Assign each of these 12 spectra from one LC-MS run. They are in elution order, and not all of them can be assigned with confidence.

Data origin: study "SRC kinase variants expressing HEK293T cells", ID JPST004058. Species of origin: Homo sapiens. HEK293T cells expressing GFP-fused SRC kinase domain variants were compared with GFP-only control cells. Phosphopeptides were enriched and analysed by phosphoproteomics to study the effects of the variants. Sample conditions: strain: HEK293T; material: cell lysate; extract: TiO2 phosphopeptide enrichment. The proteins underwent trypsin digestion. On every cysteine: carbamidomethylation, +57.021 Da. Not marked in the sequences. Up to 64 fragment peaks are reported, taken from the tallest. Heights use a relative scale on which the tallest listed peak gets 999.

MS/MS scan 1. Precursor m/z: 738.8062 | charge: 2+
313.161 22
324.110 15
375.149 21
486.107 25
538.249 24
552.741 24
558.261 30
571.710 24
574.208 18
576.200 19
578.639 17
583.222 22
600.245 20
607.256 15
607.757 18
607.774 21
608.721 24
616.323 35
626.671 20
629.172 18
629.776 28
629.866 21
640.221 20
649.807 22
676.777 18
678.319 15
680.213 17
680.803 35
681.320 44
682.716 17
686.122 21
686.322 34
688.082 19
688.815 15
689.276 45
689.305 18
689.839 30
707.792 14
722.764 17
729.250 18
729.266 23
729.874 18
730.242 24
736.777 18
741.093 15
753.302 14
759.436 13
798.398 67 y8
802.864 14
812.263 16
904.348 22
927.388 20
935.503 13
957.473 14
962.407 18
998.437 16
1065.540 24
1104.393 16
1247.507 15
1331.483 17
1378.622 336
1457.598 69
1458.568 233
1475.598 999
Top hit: S(ph)ASSEHPPGPSESK
Probability: 0.45
Also possible: SASS(ph)EHPPGPSESK (prob. 0.10); SAS(ph)SEHPPGPSESK (prob. 0.05)

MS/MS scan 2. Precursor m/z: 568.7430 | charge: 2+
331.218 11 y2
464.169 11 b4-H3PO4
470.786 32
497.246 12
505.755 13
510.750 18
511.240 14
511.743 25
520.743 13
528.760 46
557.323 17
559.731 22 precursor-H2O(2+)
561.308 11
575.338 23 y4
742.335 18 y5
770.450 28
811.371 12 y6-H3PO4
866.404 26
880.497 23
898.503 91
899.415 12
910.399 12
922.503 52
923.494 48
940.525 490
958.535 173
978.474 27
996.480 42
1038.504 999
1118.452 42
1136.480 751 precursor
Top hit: RAS(ph)S(ph)PFRR
Probability: 0.90
Also possible: none
Share of listed intensity explained: 27% | Protein match: Nucleolar and coiled-body phosphoprotein 1 (NOLC1, Q14978) | Order taken from the database: R1-S3, P5-F6

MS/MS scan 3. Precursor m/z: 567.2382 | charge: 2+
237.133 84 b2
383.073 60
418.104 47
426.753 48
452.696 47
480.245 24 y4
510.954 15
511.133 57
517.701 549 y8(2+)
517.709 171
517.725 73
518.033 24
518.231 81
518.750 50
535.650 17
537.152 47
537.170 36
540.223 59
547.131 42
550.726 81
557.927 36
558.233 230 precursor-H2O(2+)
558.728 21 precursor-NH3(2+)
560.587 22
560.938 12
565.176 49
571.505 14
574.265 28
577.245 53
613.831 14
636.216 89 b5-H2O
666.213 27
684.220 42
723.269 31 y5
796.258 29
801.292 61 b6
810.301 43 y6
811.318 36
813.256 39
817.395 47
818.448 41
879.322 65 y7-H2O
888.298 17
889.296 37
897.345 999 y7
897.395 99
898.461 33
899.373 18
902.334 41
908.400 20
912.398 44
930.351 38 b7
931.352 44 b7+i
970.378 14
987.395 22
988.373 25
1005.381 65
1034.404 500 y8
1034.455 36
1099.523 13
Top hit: VHSSY(ph)FEGK
Probability: 0.99
Also possible: none
Share of listed intensity explained: 59% | Protein match: IQ motif and SEC7 domain-containing protein 1 (IQSEC1, Q6DN90) | Order taken from the database: G8-K9

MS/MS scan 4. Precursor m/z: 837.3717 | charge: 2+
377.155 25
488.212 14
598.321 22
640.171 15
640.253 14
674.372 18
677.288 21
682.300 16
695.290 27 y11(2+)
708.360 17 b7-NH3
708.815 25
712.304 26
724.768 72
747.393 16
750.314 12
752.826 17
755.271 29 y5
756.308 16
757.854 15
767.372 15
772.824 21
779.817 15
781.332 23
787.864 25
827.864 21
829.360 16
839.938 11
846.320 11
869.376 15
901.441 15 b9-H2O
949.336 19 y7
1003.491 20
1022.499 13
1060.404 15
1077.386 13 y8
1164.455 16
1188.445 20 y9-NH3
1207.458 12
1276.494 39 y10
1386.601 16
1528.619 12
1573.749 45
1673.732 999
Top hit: IGNLAQQGHY(ph)DSYK
Probability: 0.55
Also possible: IGNLAQQGHYDSY(ph)K (prob. 0.25); IGNLAQQGHYDS(ph)YK (prob. 0.05)
Protein match: Paired box protein Pax-9 (PAX9, P55771)

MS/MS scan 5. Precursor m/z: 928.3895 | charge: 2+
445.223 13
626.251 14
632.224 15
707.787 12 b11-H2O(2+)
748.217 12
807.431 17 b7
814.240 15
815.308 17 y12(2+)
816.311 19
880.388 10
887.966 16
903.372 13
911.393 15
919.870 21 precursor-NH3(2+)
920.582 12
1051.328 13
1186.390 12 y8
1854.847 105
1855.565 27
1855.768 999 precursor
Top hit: LISQDIHS(ph)NTY(ph)NYK
Probability: 0.15
Also possible: LISQDIHSNTY(ph)NY(ph)K (prob. 0.15); LISQDIHS(ph)NTYNY(ph)K (prob. 0.10); LISQDIHSNT(ph)Y(ph)NYK (prob. 0.05)

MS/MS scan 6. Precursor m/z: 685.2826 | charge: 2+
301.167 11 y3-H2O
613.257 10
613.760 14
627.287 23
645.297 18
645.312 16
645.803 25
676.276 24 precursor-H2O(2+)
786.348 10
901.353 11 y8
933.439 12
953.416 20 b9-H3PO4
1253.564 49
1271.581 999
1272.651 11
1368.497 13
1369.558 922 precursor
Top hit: SSFFSDRGS(ph)GSR
Probability: 0.30
Also possible: SSFFSDRGSGS(ph)R (prob. 0.15); SSFFS(ph)DRGSGSR (prob. 0.10)

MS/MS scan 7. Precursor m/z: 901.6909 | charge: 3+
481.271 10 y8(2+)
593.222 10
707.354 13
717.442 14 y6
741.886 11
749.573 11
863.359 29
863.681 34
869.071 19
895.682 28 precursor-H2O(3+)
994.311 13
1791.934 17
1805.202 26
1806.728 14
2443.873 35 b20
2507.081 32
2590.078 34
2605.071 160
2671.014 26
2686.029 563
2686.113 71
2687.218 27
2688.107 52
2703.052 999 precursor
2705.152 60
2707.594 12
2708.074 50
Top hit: QNGS(ph)NDSDRY(ph)SDNEEDSKIELK
Probability: 0.15
Also possible: QNGSNDSDRY(ph)S(ph)DNEEDSKIELK (prob. 0.10); QNGSNDS(ph)DRY(ph)SDNEEDSKIELK (prob. 0.10); QNGS(ph)NDSDRYS(ph)DNEEDSKIELK (prob. 0.10)

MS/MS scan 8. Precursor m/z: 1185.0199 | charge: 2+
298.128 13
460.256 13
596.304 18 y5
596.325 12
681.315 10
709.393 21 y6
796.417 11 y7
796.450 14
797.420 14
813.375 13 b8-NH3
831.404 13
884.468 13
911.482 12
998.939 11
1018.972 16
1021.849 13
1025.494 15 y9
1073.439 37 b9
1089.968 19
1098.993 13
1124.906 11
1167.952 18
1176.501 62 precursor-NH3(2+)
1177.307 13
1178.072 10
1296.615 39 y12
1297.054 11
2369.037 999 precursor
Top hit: SSAQLQTNY(ph)PSSDNSLYTNAK
Probability: 0.80
Also possible: none

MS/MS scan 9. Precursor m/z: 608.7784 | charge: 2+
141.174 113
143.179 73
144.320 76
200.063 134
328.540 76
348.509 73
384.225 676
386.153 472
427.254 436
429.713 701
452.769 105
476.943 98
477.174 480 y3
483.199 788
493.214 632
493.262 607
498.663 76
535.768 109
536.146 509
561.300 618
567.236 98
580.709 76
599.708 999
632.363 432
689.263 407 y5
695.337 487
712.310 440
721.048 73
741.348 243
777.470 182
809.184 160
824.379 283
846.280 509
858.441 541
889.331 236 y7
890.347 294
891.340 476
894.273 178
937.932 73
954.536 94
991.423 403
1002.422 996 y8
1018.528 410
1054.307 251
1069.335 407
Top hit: TLLEADPY(ph)SK
Probability: 0.85
Also possible: none
Share of listed intensity explained: 14% | Protein match: Serine-protein kinase ATM (ATM, Q13315) | Order taken from the database: T1-L2, E4-A5, D6-P7, Y8-K10

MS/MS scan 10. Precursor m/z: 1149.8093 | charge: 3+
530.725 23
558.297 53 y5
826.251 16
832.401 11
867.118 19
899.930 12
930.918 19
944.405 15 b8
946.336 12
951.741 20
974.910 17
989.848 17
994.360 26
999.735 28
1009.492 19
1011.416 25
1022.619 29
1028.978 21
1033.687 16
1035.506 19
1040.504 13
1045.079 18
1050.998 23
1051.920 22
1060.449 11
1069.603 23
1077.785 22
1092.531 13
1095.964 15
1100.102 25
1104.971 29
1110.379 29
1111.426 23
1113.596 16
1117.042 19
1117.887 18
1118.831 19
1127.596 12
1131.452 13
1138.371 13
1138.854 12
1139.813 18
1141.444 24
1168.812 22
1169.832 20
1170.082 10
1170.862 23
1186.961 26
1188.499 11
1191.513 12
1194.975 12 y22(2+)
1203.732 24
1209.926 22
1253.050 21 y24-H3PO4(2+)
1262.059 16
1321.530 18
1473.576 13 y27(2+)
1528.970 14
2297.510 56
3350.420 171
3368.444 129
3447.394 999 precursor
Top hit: REESPMDVDQPS(ph)PSAQDTQSIASDGT(ph)PQGEK
Probability: 0.15
Also possible: REESPMDVDQPS(ph)PSAQDTQSIAS(ph)DGTPQGEK (prob. 0.10)

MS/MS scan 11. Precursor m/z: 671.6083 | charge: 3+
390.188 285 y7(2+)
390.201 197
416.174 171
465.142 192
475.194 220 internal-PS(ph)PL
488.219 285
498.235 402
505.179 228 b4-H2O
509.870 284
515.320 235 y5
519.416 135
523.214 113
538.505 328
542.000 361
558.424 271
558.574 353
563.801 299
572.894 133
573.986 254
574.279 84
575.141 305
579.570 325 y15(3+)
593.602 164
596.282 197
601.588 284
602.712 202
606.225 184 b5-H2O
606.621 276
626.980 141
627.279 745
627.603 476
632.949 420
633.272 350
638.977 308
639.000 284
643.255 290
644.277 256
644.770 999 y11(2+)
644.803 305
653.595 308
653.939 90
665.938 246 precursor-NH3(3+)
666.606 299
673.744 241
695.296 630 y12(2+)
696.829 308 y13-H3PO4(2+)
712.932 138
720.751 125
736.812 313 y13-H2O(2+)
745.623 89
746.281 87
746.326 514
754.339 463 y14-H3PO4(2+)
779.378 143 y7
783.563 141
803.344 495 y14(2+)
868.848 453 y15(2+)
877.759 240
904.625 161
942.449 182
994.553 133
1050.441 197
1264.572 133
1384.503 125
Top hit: EFMDTTGERS(ph)PS(ph)PLTGK
Probability: 0.85
Also possible: none
Share of listed intensity explained: 31% | Protein match: Signal-induced proliferation-associated 1-like protein 2 (SIPA1L2, Q9P2F8) | Order taken from the database: E1-F2, D4-T5, G7-S10, P11-S12, P13-K17

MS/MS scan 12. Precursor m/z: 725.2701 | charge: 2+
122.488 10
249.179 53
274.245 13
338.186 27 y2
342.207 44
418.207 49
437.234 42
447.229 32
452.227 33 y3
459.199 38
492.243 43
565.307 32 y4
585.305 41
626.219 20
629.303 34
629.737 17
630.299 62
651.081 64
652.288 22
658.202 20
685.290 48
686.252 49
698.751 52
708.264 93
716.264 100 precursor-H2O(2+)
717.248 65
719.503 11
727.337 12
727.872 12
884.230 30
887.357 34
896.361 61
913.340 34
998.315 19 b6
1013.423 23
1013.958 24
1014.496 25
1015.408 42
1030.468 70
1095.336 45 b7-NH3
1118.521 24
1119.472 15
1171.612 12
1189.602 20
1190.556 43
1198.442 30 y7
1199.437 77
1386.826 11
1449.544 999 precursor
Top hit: HNY(ph)Y(ph)FINYR
Probability: 0.90
Also possible: none
Share of listed intensity explained: 46% | Protein match: General transcription factor IIE subunit 1 (GTF2E1, P29083) | Order taken from the database: H1-N2, Y3-F5, Y8-R9